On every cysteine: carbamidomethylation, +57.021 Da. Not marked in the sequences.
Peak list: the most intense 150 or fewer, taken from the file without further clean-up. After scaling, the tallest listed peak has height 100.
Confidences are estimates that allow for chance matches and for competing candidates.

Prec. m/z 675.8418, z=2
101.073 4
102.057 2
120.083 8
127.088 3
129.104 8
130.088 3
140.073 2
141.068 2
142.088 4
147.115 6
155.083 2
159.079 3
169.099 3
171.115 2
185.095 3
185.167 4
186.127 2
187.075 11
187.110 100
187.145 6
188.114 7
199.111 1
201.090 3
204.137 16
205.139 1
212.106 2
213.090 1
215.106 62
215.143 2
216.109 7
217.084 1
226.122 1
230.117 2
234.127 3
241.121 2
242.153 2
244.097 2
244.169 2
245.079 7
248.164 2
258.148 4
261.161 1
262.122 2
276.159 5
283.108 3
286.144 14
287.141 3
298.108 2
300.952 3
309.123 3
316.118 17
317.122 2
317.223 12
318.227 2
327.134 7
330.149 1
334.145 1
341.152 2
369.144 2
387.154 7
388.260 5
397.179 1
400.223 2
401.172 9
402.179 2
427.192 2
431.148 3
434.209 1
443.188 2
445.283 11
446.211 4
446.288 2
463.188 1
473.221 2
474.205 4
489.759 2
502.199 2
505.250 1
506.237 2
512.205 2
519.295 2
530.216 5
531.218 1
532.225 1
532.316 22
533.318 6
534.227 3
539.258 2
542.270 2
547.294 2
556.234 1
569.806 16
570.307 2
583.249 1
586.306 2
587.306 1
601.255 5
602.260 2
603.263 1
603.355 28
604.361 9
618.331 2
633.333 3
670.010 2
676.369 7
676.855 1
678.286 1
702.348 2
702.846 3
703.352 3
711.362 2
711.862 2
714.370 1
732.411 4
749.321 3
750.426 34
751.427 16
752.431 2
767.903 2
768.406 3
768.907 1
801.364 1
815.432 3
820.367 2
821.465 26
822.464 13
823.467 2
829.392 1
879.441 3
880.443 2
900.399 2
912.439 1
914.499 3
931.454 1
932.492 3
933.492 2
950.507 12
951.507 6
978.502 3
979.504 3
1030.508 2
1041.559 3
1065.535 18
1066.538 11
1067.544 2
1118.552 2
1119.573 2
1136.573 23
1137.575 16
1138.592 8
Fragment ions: 147.115 (y1); 204.137 (y2); 317.223 (y3); 388.260 (y4); 445.283 (y5); 532.316 (y6); 603.355 (y7); 750.426 (y8); 821.465 (y9); 950.507 (y10); 1065.535 (y11); 1136.573 (y12); 618.331 (y13²⁺); 215.106 (b2); 286.144 (b3); 401.172 (b4); 530.216 (b5); 601.255 (b6); 129.104 (y1-H2O); 130.088 (y1-NH3); 186.127 (y2-H2O); 732.411 (y8-H2O); 932.492 (y10-H2O); 512.205 (b5-H2O); 583.249 (b6-H2O); 187.110 (a2); 258.148 (a3); 141.068 (internal AS-H2O); 159.079 (internal AS); 171.115 (internal VA); 187.075 (internal AD); 201.090 (internal EA); 217.084 (internal DE-CO); 242.153 (internal GAL); 245.079 (internal DE); 287.141 (internal ASGA); 298.108 (internal ADE-H2O); 316.118 (internal ADE); 387.154 (internal ADEA); 463.188 (internal DEAF); 102.057 (imm. E); 120.083 (imm. F); 188.114 (a2 13C); 205.139 (y2 13C); 216.109 (b2 13C); 317.122 (internal ADE 13C); 318.227 (y3 13C); 402.179 (b4 13C); 446.288 (y5 13C); 531.218 (b5 13C); 533.318 (y6 13C); 602.260 (b6 13C); 603.263 (b6 13C2); 604.361 (y7 13C); 751.427 (y8 13C); 752.431 (y8 13C2); 822.464 (y9 13C); 823.467 (y9 13C2); 933.492 (y10-H2O 13C); 951.507 (y10 13C); 1066.538 (y11 13C); 1067.544 (y11 13C2); 1137.575 (y12 13C)
Call: DVADEAFASGALGK
Est. probability: 0.99
Modified residues: none; Backbone bonds with an ion: 13 of 13; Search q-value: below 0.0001; Measured neutral mass: 1349.669 Da; Order not shown by the fragments: none

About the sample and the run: Sample details: material: bacterial cells; medium: meat simulation medium; time: exponential growth phase. enzyme=trypsin. Acquisition: HCD on Q Exactive HF-X.